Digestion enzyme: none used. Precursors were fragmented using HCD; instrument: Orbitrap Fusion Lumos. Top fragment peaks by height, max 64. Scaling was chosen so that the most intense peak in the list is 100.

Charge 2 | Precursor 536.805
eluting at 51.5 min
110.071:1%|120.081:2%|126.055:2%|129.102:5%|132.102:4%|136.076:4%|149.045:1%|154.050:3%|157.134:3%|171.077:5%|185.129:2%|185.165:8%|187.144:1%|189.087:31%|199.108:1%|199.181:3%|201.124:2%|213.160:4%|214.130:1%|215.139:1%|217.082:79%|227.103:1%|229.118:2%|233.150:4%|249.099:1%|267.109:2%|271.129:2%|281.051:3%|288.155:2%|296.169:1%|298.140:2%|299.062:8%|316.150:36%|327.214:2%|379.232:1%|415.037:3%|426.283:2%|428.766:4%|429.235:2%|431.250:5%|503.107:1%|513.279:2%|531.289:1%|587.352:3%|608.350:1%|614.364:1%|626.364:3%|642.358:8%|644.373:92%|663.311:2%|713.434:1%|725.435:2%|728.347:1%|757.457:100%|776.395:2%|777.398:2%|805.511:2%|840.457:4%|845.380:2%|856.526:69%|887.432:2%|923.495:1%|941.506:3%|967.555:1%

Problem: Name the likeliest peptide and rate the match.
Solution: SEVLGRPTTL
Estimated confidence: firm
Runners-up: none in contention

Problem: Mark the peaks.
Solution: {"132.10": "y(1)", "233.15": "y(2)", "431.25": "y(4)", "587.35": "y(5)", "644.37": "y(6)", "757.46": "y(7)", "379.23": "y(7)++", "856.53": "y(8)", "428.77": "y(8)++", "217.08": "b(2)", "316.15": "b(3)", "429.24": "b(4)", "642.36": "b(6)", "840.46": "b(8)", "941.51": "b(9)", "215.14": "y(2)-H2O", "626.36": "y(6)-H2O", "967.56": "y(9)-H2O", "298.14": "b(3)-H2O", "923.50": "b(9)-H2O", "189.09": "a(2)", "288.16": "a(3)", "614.36": "a(6)", "185.17": "internal VL-CO", "199.11": "internal PT", "201.12": "internal EV-CO", "213.16": "internal VL", "214.13": "internal GR", "229.12": "internal EV", "327.21": "internal LGR", "426.28": "internal VLGR"}